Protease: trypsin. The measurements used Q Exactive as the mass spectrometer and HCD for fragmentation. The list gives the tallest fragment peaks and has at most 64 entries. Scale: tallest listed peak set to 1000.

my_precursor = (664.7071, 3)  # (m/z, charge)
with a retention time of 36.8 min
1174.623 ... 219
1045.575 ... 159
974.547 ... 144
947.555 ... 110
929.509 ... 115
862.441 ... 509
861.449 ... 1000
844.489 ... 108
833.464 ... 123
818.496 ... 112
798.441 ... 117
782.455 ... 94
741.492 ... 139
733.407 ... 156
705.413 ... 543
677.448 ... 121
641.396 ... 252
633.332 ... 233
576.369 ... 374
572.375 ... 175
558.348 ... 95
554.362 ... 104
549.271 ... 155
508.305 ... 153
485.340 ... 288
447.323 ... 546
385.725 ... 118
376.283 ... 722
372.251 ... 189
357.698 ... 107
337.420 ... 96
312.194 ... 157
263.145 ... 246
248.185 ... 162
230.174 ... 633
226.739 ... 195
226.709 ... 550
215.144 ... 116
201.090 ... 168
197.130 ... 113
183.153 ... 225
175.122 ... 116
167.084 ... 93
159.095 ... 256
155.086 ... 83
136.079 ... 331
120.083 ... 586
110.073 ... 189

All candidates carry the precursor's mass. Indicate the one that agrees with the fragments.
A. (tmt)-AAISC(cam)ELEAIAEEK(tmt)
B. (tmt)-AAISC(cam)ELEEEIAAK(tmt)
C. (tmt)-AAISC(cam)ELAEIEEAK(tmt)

Result: C, (tmt)-AAISC(cam)ELAEIEEAK(tmt).

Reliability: very strong
Annotated peaks: 376.283 -> y1, 447.323 -> y2, 576.369 -> y3, 705.413 -> y4, 818.496 -> y5, 947.555 -> y6, 372.251 -> b2, 485.340 -> b3, 572.375 -> b4, 861.449 -> b6, 974.547 -> b7, 1045.575 -> b8, 1174.623 -> b9, 558.348 -> y3-H2O, 554.362 -> b4-H2O, 833.464 -> a6, 201.090 -> int AE, 230.174 -> intact tag, 862.441 -> b6 M+1